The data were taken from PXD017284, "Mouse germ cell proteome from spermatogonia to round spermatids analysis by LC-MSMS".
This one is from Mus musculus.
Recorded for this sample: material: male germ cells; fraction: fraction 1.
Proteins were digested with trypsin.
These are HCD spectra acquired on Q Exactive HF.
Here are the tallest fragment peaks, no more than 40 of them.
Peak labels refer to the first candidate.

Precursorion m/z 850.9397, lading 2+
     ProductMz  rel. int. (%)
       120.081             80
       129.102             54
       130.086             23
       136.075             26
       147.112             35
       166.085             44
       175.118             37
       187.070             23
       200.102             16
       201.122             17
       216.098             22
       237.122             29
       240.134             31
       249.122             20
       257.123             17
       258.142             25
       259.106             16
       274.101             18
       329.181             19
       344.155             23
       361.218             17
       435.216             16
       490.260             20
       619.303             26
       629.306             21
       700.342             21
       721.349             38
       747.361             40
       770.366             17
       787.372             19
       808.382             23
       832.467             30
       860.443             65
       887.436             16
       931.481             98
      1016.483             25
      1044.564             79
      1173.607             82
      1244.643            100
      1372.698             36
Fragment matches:
- y1, 175.12
- y3, 361.22
- y4, 490.26
- y5, 619.30
- y6, 747.36
- y7, 860.44
- y8, 931.48
- y9, 1044.56
- y10, 1173.61
- y11, 1244.64
- y12, 1372.70
- b2, 201.12
- b3, 258.14
- b4, 329.18
- b3-H2O, 240.13
- AQ internal, 200.10
- SGA internal, 216.10
- GAQ internal, 257.12
- SGAQ internal, 344.16
Ranking:
1. LSGAQAELALQEESVR, 0.99
Chemical formula: C71H121N21O27
Theoretical neutral mass: 1699.8741 Da
Matched intensity: 56%
Bonds covered: 13 of 15
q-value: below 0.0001
Organism: Mus musculus